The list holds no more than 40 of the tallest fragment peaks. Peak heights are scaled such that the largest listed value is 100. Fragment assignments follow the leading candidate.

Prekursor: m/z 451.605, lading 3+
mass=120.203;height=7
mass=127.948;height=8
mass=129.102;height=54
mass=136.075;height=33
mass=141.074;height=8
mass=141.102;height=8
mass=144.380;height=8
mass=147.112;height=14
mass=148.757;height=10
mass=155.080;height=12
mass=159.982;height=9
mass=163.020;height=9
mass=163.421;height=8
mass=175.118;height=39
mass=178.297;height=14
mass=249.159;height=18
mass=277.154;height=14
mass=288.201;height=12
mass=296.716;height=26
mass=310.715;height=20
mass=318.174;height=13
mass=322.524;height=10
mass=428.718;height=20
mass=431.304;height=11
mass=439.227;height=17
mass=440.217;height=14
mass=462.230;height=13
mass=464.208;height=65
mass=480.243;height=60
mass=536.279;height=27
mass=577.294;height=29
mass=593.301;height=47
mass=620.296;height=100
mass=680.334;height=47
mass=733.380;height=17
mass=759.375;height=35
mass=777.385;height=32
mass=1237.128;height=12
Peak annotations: 129.102 [b2++], 175.118 [y1], 310.715 [b5++], 464.208 [y4], 620.296 [y6], 733.380 [y7]
Call: KKHLLIGVSSDR
Confidence: 90%
Modified residues: none; Calculated monoisotopic mass: 1351.7936 Da; Explained intensity: 33%; Protein's organism: Homo sapiens; Measured neutral mass: 1351.793 Da
Further peaks fit a co-eluting peptide: KSTYPPSGPTYR/3 at m/z 451.90, with 439.227 [y3], 480.243 [b4], 536.279 [y4], 577.294 [b5], 593.301 [y5], 680.334 [y6], 777.385 [y7]

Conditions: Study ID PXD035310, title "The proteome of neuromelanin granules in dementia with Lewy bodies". Taxonomy: Homo sapiens. Enzyme used for proteolysis: trypsin. Precursors were fragmented using HCD; instrument: Orbitrap Fusion Lumos.